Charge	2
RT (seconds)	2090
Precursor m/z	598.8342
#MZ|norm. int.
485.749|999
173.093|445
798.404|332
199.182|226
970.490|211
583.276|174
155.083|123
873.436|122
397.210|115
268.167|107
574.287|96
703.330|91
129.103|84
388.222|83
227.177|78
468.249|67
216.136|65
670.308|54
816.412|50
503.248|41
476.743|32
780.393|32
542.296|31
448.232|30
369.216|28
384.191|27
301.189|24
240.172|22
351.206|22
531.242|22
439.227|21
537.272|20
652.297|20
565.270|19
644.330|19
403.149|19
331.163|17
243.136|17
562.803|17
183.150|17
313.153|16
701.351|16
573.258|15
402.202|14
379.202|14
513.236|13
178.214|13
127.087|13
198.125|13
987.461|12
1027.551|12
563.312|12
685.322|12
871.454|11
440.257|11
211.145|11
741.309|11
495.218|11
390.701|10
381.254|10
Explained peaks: y2-H2O = 155.083, y2 = 173.093, int LP-CO = 183.150, int SK-H2O = 198.125, a2 = 199.182, int LP = 211.145, int SK = 216.136, b2 = 227.177, int LE = 243.136, int LPG = 268.167, y3 = 301.189, int DSK-H2O = 313.153, int DSK = 331.163, b4 = 381.254, y4 = 388.222, int PGLE = 397.210, int ADSK = 402.202, int EADS = 403.149, int PGLEA = 468.249, y10-H2O^2 = 476.743, y10^2 = 485.749, y5 = 503.248, y11^2 = 542.296, y6 = 574.287, int PGLEAD = 583.276, y7-H2O = 685.322, y7 = 703.330, y8-H2O = 798.404, y8 = 816.412, y9 = 873.436, y10 = 970.490
Candidate sequences:
1. LLPGLEADSKPG: secure
Modifications: none
Calculated monoisotopic mass: 1195.6449 Da
Precursor error: +7.5 ppm
Backbone bonds with an ion: 10 of 11
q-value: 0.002
Termini: one end was not made by the enzyme
Residues whose order the peaks leave open: P11-G12

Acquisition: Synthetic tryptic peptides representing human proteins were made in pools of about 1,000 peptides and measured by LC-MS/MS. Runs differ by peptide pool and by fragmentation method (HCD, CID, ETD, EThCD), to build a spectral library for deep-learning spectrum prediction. Mass spectrometer Orbitrap Fusion ETD, fragmentation HCD. These are synthetic peptides, not a digest.